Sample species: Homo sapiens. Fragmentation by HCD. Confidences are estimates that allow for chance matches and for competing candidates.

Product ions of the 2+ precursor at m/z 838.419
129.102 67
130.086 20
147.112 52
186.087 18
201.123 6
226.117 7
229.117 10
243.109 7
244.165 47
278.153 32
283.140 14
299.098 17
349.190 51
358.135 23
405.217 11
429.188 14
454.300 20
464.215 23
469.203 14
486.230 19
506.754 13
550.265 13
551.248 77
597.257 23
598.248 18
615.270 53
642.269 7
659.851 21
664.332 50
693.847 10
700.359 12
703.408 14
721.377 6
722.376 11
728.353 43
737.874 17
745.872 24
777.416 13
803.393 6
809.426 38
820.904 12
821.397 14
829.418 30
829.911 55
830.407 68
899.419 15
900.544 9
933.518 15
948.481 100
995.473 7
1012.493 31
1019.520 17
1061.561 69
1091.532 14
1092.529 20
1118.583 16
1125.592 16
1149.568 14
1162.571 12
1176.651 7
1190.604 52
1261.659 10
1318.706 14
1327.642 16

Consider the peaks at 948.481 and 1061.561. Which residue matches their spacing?
Spacing 113.080 -> leucine or isoleucine (L/I), residue mass 113.084.

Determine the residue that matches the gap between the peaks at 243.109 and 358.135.
Between the peaks lies a gap of 115.026, matching aspartate (D), for which the residue mass is 115.027.

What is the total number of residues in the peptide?
A total of 16 residues.

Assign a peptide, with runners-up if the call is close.
ANGDKEIGNIISDAMK - 99%

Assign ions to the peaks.
y_9 948.481 | y_5 551.248 | y_10 1061.561 | p-NH3++ M+1 830.407 | y_1-H2O 129.102 | p-NH3++ 829.911 | b_6 615.270 | y_1 147.112 | y_11 1190.604 | y_3 349.190 | y_6 664.332 | b_7 728.353 | y_2 278.153 | b_10 1012.493 | p-H2O++ 829.418 | y_14++ 745.872 | y_4 464.215 | b_6-H2O 597.257 | b_4 358.135 | y_12++ 659.851 | y_1-NH3 130.086 | b_5 486.230 | b_6-NH3 598.248 | b_2 186.087 | b_11 1125.592 | b_13 1327.642 | b_9 899.419 | b_5-NH3 469.203 | y_12 1318.706 | y_7 777.416 | b_10++ 506.754 | a_7 700.359 | b_3 243.109 | b_10-NH3 995.473 | internal IS 201.123

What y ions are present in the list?
y1, y2, y3, y4, y5, y6, y7, y9, y10, y11, y12 and y14.

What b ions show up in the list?
b2, b3, b4, b5, b6, b7, b9, b10, b11 and b13.

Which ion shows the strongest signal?
You are looking at y_9 at m/z 948.481, which corresponds to the last 9 residues (GNIISDAMK), charge 1+.

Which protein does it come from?
60 kDa heat shock protein, mitochondrial (HSPD1, P10809), residues 176 to 191.